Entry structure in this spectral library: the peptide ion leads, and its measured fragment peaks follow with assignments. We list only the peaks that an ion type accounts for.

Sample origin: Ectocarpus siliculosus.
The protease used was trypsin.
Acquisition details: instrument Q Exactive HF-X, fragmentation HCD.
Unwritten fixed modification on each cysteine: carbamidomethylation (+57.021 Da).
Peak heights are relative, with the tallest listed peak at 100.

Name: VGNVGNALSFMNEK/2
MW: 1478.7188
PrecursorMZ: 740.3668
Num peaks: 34
102.055 9 immonium E
120.081 35 immonium F
129.103 39 a2
130.087 12 y1-NH3
147.113 26 y1
157.097 18 b2
172.072 15 int(GN)
173.129 7 int(LS-CO)
183.112 5 int(LS-H2O)
186.124 25 int(NV-CO)
201.123 9 int(LS)
214.119 9 int(NV)
243.108 5 int(GNA)
243.143 8 a3
258.144 9 y2-H2O
271.141 100 b3
276.158 6 y2
342.214 33 a4
370.210 11 b4
373.173 8 y3-NH3
390.199 25 y3
521.240 24 y4
524.248 10 b6-NH3
595.284 7 b7-NH3
668.307 18 y5
731.361 6 prec-H2O²⁺
755.341 40 y6
868.423 29 y7
939.459 20 y8
1053.507 15 y9
1093.502 7 y10-NH3
1110.528 60 y10
1204.570 6 b12
1209.592 10 y11
Confidence: 99%

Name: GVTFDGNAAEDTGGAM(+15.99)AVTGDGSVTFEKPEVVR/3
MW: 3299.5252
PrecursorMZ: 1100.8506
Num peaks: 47
240.134 36 b3-H2O
249.123 13 int(TF)
258.144 48 b3
274.186 12 y2
364.149 35 int(TFD)
373.256 10 y3
387.202 17 b4-H2O
520.241 12 b5
552.806 14 y9²⁺
599.351 100 y5
674.361 25 y12²⁺
727.433 41 y6
731.883 13 y13²⁺
744.326 13 b8-H2O
745.315 30 b8-NH3
760.389 27 y14²⁺
762.339 25 b8
810.915 46 y15²⁺
816.358 14 b9-NH3
833.378 10 b9
856.478 33 y7
860.458 12 y16²⁺
895.961 13 y17²⁺
944.409 26 b10-H2O
962.425 10 b10
1003.567 26 y8
1033.518 16 y20²⁺
1062.027 30 y21²⁺
1104.604 46 y9
1112.553 39 y22²⁺
1170.077 35 y23²⁺
1202.584 14 y24-CH4SO²⁺
1225.577 15 y24-H2O²⁺
1234.587 43 y24²⁺
1261.597 12 y25-NH3²⁺
1273.614 11 y26-CH4SO²⁺
1305.623 34 y26²⁺
1347.728 85 y12
1362.637 13 y27²⁺
1391.134 22 y28²⁺
1391.627 49 b29-NH3²⁺
1440.133 12 y29-NH3²⁺
1462.756 24 y13
1519.771 46 y14
1620.824 83 y15
1719.894 18 y16
1790.943 13 y17
Confidence: 99%

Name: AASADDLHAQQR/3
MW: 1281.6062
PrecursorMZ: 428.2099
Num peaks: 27
101.072 10 immonium Q
110.072 34 immonium H
115.087 100 a2
143.082 71 b2
158.092 4 y1-NH3
175.119 22 y1
212.103 11 b3-H2O
274.103 5 int(SAD)
283.141 11 b4-H2O
302.099 5 int(ADD)
303.177 5 y2
320.171 28 y5²⁺
328.163 11 int(AQQ)
376.712 14 y6²⁺
389.131 11 int(SADD)
431.238 11 y3
434.225 7 y7²⁺
483.230 4 y8-NH3²⁺
491.740 20 y8²⁺
502.275 39 y4
527.258 16 y9²⁺
561.769 5 y10-H2O²⁺
570.774 28 y10²⁺
639.339 32 y5
752.423 8 y6
867.445 5 y7
982.467 4 y8
Confidence: 99%